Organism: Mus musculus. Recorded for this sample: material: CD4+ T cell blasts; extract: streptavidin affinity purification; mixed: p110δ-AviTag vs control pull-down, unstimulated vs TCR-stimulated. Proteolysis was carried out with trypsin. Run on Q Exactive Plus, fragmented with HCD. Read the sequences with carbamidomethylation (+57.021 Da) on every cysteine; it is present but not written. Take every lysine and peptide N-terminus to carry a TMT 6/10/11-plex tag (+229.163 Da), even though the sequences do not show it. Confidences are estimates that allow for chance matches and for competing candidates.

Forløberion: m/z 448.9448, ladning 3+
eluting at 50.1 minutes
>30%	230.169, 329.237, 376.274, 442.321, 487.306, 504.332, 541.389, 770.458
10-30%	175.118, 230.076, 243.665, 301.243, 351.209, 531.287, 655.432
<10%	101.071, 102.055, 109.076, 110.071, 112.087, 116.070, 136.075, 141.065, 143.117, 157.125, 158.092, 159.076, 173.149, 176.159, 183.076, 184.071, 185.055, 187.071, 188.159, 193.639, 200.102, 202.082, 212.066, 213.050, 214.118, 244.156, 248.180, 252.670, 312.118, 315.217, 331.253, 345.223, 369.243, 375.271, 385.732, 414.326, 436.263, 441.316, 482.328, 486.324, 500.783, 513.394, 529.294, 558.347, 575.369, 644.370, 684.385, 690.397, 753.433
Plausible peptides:
1) VLVNDAQK | near certain
Calculated mass: 1343.8178 Da
Precursor mass error: -3.9 ppm
Bond coverage: 7 of 7
From protein: Transcription intermediary factor 1-beta (Trim28, Q62318)
Location: 313-320
Taxon: Mus musculus
Precursor neutral mass: 1343.813 Da
Peaks accounted for:
mz,ion
376.274,y1
504.332,y2
252.670,y2++
575.369,y3
690.397,y4
329.237,b1
442.321,b2
541.389,b3
655.432,b4
770.458,b5
486.324,y2-H2O
487.306,y2-NH3
244.156,y2-NH3++
558.347,y3-NH3
753.433,b5-NH3
301.243,a1
414.326,a2
513.394,a3
159.076,int(DA-CO)
187.071,int(DA)
200.102,int(AQ)
202.082,int(ND-CO)
214.118,int(VN)
230.076,int(ND)
101.071,immonium Q
230.169,whole tag